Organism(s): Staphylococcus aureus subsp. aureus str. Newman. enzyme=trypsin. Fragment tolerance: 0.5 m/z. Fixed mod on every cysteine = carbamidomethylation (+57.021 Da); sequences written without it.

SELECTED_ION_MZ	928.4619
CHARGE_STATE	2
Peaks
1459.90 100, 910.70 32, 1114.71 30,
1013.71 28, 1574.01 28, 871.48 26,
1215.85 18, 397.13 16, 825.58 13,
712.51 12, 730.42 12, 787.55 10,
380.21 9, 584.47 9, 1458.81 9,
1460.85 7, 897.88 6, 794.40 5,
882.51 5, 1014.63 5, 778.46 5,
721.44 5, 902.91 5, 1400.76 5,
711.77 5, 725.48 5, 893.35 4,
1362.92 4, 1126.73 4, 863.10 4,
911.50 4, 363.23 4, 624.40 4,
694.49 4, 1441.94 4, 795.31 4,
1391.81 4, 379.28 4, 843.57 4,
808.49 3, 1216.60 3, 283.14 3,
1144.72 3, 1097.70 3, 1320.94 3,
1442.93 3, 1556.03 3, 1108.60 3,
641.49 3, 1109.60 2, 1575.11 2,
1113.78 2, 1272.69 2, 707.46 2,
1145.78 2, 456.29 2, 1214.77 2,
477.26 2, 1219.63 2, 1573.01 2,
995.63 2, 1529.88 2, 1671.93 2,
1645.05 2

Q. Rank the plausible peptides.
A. {"NPANPFTTSTLQQEAAR(+10.01)": "99%"}

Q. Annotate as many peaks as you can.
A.
* 1459.90 = y13+
* 1114.71 = y10+
* 1013.71 = y9+
* 1574.01 = y14+
* 871.48 = y16++
* 1215.85 = y11+
* 397.13 = b4+
* 825.58 = y7+
* 712.51 = y6+
* 730.42 = y13++
* 787.55 = y14++
* 380.21 = b4-NH3+
* 584.47 = y5+
* 1460.85 = y13+ isotope
* 1400.76 = b13+
* 725.48 = b7-NH3+
* 1362.92 = y12+
* 1126.73 = b11-H2O+
* 624.40 = b6-NH3+
* 694.49 = y6-H2O+
* 1441.94 = y13-H2O+
* 379.28 = b4-H2O+
* 843.57 = b8+
* 808.49 = y7-NH3+
* 283.14 = b3+
* 1144.72 = b11+
* 1097.70 = y10-NH3+
* 1556.03 = y14-H2O+
* 641.49 = b6+
* 1575.11 = y14+ isotope
* 1272.69 = b12+
* 1145.78 = b11+ isotope
* 456.29 = y4+
* 477.26 = b5-NH3+
* 995.63 = y9-H2O+
* 1529.88 = b14+
* 1671.93 = b16+
* 1645.05 = y15+